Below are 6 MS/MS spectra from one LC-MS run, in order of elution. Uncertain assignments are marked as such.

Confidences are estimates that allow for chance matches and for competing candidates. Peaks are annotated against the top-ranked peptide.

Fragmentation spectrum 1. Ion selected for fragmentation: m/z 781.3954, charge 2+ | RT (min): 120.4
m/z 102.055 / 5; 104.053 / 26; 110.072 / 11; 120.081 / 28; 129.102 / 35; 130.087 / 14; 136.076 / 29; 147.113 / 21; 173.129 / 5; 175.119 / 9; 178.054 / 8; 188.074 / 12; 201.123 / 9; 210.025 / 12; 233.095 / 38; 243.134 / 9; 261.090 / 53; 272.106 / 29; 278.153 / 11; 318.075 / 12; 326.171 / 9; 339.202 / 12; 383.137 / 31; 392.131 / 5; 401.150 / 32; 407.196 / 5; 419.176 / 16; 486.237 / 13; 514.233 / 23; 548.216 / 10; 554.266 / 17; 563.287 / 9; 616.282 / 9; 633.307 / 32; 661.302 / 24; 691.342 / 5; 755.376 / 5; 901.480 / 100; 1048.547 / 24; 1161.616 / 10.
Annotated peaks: [(147.11, "y1"), (563.29, "y5"), (691.34, "y6"), (901.48, "y8"), (1048.55, "y9"), (272.11, "b2"), (401.15, "b3"), (514.23, "b4"), (661.30, "b5"), (129.10, "y1-18"), (130.09, "y1-17"), (383.14, "b3-18"), (486.24, "a4"), (633.31, "a5"), (233.10, "internal-ME-28"), (243.13, "internal-EL"), (261.09, "internal-ME"), (339.20, "internal-PIQ"), (102.06, "immonium E"), (104.05, "immonium M"), (120.08, "immonium F")]
Hits:
* C[+39.9949]KELFPIQMEGVK: 40%

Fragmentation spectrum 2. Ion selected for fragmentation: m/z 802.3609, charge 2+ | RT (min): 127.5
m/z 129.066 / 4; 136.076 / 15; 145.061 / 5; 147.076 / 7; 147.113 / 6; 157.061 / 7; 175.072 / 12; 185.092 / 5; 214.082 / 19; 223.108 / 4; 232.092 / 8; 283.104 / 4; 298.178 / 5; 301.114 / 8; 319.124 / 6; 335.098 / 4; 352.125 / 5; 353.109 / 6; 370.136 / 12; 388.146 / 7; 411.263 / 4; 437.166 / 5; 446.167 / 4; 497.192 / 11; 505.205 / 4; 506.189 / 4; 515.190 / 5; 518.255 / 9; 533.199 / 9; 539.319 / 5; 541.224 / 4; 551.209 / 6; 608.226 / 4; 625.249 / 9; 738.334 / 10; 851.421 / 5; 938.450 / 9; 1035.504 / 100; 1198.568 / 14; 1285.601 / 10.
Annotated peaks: [(1198.57, "y12"), (1285.60, "y13"), (175.07, "b2"), (232.09, "b3"), (319.12, "b4"), (157.06, "b2-18"), (214.08, "b3-18"), (301.11, "b4-18"), (388.15, "b5-18"), (147.08, "a2"), (136.08, "immonium Y")]
Hits:
* SSGSSSYGSGGRQSGSR: 70%

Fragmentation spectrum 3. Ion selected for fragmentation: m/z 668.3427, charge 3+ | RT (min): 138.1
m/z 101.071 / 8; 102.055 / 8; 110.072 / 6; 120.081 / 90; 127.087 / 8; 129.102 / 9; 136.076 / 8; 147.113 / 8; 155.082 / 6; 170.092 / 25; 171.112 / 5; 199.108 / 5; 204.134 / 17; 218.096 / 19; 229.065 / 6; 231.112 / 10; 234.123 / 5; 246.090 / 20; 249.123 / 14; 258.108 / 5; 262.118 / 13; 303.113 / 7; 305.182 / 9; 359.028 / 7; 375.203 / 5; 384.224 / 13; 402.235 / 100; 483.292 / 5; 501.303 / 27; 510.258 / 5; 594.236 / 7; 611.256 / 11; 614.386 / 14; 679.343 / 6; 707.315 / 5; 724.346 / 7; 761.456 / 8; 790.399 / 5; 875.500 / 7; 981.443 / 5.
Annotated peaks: [(147.11, "y1"), (204.13, "y2"), (305.18, "y3"), (402.24, "y4"), (501.30, "y5"), (614.39, "y6"), (761.46, "y7"), (875.50, "y8"), (246.09, "b2"), (303.11, "b3"), (611.26, "b7"), (724.35, "b8"), (981.44, "b10"), (129.10, "y1-18"), (384.22, "y4-18"), (483.29, "y5-18"), (229.07, "b2-17"), (594.24, "b7-17"), (707.32, "b8-17"), (218.10, "a2"), (127.09, "internal-GP-28"), (155.08, "internal-GP"), (171.11, "internal-GL"), (199.11, "internal-PT"), (234.12, "internal-FN-28"), (258.11, "internal-QE"), (262.12, "internal-FN"), (375.20, "internal-NFI"), (101.07, "immonium Q"), (102.06, "immonium E"), (120.08, "immonium F")]
Hits:
* NMGPPGGLQEFNFIVPTGK: 99%
PTMs: none | Calculated mass: 2001.9982 Da | Species: Homo sapiens | Cleavage: one end was not made by the enzyme

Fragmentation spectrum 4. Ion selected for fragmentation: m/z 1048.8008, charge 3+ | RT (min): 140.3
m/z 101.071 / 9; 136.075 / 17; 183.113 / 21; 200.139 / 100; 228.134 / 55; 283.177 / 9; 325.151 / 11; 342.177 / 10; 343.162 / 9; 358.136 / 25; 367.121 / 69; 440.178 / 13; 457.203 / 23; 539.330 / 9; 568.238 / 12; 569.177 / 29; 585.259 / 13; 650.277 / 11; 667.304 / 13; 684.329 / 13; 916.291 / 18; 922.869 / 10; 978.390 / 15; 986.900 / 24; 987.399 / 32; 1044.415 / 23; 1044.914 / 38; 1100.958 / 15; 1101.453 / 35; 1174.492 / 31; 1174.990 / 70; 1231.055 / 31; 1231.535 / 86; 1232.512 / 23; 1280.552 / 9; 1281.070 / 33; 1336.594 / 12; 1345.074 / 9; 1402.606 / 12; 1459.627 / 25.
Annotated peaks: [(916.29, "y7"), (922.87, "y15(2+)"), (986.90, "y16(2+)"), (1044.42, "y17(2+)"), (1100.96, "y18(2+)"), (1174.49, "y19(2+)"), (1231.06, "y20(2+)"), (1280.55, "y21(2+)"), (228.13, "b2"), (342.18, "b3"), (457.20, "b4"), (585.26, "b5"), (684.33, "b6"), (978.39, "y16-17(2+)"), (325.15, "b3-17"), (440.18, "b4-17"), (568.24, "b5-17"), (667.30, "b6-17"), (200.14, "a2"), (358.14, "internal-NDQ"), (101.07, "immonium Q"), (987.40, "y16(2+) 13C"), (1044.91, "y17(2+) 13C"), (1101.45, "y18(2+) 13C"), (1174.99, "y19(2+) 13C")]
Hits:
* NLNDQVLFIDQGNRPLFEDM[+31.9898]TDSDC[+57.0215]R: 35%

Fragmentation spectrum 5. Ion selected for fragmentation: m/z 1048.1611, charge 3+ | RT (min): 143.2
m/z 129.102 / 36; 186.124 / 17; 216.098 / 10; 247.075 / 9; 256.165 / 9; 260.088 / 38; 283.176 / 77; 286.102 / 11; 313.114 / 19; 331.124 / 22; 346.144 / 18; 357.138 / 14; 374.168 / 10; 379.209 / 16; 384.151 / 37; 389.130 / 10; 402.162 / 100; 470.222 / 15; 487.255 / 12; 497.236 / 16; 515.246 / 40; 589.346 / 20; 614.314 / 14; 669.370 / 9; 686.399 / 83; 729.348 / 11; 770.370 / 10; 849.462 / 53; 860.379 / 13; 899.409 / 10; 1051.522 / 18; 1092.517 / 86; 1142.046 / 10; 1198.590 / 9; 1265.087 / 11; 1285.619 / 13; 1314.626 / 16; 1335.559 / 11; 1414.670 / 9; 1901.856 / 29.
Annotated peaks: [(379.21, "y3"), (589.35, "y5"), (686.40, "y6"), (849.46, "y7"), (1051.52, "y9"), (1198.59, "y10"), (1285.62, "y11"), (1414.67, "y12"), (1901.86, "y16"), (1092.52, "y19(2+)"), (1142.05, "y20(2+)"), (1265.09, "y22(2+)"), (1314.63, "y23(2+)"), (260.09, "b3"), (331.12, "b4"), (402.16, "b5"), (515.25, "b6"), (614.31, "b7"), (729.35, "b8"), (860.38, "b9"), (669.37, "y6-17"), (313.11, "b4-18"), (384.15, "b5-18"), (497.24, "b6-18"), (374.17, "a5"), (487.26, "a6"), (186.12, "internal-GK"), (247.08, "internal-DM"), (256.17, "internal-AAI"), (283.18, "internal-PGK"), (346.14, "internal-VDM"), (389.13, "internal-PMC[+57.0215]")]
Hits:
* SGDAAIVDMVPGKPMC[+57.0215]VESFSDYPPLGRF: 99%
PTMs: carbamidomethylation on C16 | Calculated mass: 3141.4610 Da | Cleavage: one end was not made by the enzyme

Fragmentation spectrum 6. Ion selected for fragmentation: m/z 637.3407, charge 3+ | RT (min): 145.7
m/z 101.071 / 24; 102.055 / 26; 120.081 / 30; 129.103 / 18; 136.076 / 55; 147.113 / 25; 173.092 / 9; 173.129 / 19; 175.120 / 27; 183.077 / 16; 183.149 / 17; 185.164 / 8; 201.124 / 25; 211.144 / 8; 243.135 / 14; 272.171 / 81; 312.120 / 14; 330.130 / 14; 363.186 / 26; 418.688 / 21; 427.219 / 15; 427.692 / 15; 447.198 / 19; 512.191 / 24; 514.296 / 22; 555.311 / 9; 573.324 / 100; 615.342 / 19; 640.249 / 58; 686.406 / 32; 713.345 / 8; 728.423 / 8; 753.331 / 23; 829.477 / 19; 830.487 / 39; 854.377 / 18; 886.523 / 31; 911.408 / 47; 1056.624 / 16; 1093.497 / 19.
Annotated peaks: [(147.11, "y1"), (363.19, "y3"), (573.32, "y5"), (686.41, "y6"), (886.52, "y8"), (1056.62, "y10"), (640.25, "b5"), (753.33, "b6"), (854.38, "b7"), (427.69, "b7(2+)"), (911.41, "b8"), (129.10, "y1-18"), (173.09, "y3-18(2+)"), (555.31, "y5-18"), (512.19, "b4-17"), (418.69, "b7-18(2+)"), (447.20, "b8-18(2+)"), (1093.50, "b10-18"), (173.13, "internal-LS-28"), (183.15, "internal-LP-28"), (201.12, "internal-LS"), (211.14, "internal-LP"), (427.22, "internal-PLSE"), (102.06, "immonium E")]
Hits:
* C[+57.0215]RPDQ[-17.0265]LTGLSLLPLSEK: 45%

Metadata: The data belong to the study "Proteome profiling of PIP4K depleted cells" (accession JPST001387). The sample was obtained from Homo sapiens. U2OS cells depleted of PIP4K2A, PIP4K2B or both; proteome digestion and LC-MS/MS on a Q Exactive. Conditions of this sample: strain: U2OS; material: cells. The protein sample was treated with trypsin for digestion. Recorded on Q Exactive.